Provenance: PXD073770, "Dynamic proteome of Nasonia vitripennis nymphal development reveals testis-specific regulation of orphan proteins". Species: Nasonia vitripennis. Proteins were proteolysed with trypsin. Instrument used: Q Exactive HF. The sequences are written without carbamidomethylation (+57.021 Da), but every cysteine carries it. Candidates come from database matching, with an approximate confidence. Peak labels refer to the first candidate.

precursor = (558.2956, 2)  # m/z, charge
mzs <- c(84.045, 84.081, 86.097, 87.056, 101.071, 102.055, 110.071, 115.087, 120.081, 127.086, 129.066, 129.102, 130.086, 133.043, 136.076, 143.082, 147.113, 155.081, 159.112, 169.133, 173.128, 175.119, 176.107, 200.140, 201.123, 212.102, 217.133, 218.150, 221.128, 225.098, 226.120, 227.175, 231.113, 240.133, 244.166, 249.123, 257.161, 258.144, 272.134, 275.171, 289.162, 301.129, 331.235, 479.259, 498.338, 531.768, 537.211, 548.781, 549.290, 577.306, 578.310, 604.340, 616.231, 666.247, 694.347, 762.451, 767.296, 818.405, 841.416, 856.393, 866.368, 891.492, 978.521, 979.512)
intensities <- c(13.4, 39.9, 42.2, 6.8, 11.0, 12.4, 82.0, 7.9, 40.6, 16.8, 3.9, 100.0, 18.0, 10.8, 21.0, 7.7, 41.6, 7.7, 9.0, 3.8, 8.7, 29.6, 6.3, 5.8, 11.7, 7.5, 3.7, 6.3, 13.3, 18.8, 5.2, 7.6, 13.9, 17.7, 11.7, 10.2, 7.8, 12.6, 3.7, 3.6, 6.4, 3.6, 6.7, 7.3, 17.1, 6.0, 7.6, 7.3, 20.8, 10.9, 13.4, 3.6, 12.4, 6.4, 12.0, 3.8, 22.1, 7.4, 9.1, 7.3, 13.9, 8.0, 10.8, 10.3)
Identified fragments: 147.113: y1 +K, 275.171: y2 +Q, 479.259: y4 +GF, 762.451: y7 +IVA, 891.492: y8 +E, 978.521: y9 +S, 225.098: b2 +HS, 694.347: b7, 841.416: b8 +F, 129.102: y1-18, 130.086: y1-17, 257.161: y2-18, 258.144: y2-17, 549.290: precursor-18^2, 84.045: immonium E-18, 84.081: immonium K-17, 86.097: immonium L/I, 101.071: immonium Q, 102.055: immonium E, 110.071: immonium H, 120.081: immonium F
Ranking: {"HSEIVAGFQK": 0.99}
Molecular formula: C50H78N14O15
Monoisotopic mass: 1114.5771 Da
Error: -0.4 ppm
Share of listed intensity explained: 55%
Bonds covered: 7 of 9
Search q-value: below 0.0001
Protein: Uncharacterized protein (100121968, A0A7M7H4F3)
Protein positions: 109-118
Taxon: Nasonia vitripennis
Observed mass: 1114.577 Da
Order taken from the database: I4-A6